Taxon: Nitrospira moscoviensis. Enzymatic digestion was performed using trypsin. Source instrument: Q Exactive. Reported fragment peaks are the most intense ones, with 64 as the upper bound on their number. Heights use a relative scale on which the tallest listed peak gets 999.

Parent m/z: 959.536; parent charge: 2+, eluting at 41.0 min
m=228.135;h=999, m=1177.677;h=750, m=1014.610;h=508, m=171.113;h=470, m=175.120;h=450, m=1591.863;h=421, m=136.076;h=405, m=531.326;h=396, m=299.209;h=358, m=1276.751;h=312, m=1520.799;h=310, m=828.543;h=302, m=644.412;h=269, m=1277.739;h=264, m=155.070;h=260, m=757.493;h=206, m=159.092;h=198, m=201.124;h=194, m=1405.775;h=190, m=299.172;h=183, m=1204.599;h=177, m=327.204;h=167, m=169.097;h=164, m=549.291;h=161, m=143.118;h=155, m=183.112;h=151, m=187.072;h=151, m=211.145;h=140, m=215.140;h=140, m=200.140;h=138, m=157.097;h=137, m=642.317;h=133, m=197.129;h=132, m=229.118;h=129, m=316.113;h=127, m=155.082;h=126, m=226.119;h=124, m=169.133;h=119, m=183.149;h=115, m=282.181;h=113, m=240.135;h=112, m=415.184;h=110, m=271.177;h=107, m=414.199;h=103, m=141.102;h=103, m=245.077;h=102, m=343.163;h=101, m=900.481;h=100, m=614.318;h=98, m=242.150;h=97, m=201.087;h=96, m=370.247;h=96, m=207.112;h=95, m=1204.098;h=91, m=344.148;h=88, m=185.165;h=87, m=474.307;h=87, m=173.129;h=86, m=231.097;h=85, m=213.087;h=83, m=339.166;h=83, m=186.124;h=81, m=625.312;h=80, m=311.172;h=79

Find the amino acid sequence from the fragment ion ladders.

The precursor ion at m/z 959.536 carries charge 2+, so its neutral mass is 1917.057 Da.

The y-ion series, read from the C-terminus, with a start of 19.018 (water plus a proton):
y1 175.120: +156.102 = R
y(n) 474.307: +299.187 = an unassigned stretch
y(n) 531.326: +57.019 = G
y(n) 644.412: +113.086 = L/I
y(n) 757.493: +113.081 = L/I
y(n) 828.543: +71.050 = A
y(n) 1014.610: +186.067 = W
y(n) 1177.677: +163.067 = Y
y(n) 1276.751: +99.074 = V
y(n) 1405.775: +129.024 = E
y(n) 1520.799: +115.024 = D
What remains between the final y ion and the whole peptide (MH+)? 397.27 = an unassigned stretch

b series from the N-terminal end, starting value H+ (1.007):
b2 171.113: +170.106 = a gap consistent with A + V, or G + L/I
b3 228.135: +57.022 = G
b4 327.204: +99.069 = V
b(n) 642.317: +315.113 = a gap consistent with E + W

Given the precursor mass, the b ion at 327.204 and the y ion at 1520.799 break bonds that are 71.07 apart: A

These singly charged ions give only part of the sequence: [gap 170.106]GVADEVYWALLG[gap 299.187]R. L = Leu or Ile.

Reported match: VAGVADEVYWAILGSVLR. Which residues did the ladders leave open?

Gap 170.106 -> VA (170.106)
Gap 299.187 -> SVL (299.185)
The whole peptide comes to 1917.036 Da, against 1917.057 measured.

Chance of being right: 90%
Peak identities: 228.14 -> b3 | 1177.68 -> y10 | 1014.61 -> y9 | 171.11 -> b2 | 175.12 -> y1 | 1591.86 -> y14 | 136.08 -> Y immonium | 531.33 -> y5 | 299.21 -> a4 | 1276.75 -> y11 | 1520.80 -> y13 | 828.54 -> y8 | 644.41 -> y6 | 757.49 -> y7 | 159.09 -> W immonium | 201.12 -> internal EV-CO | 1405.78 -> y12 | 299.17 -> internal AGVA | 327.20 -> b4 | 143.12 -> a2 | 187.07 -> internal AD | 200.14 -> a3 | 157.10 -> internal GV | 642.32 -> b7 | 229.12 -> internal EV | 316.11 -> internal ADE | 415.18 -> internal VADE | 271.18 -> y2-NH3 | 245.08 -> internal DE | 343.16 -> internal GVAD | 614.32 -> a7 | 370.25 -> y3-NH3 | 344.15 -> internal DEV | 474.31 -> y4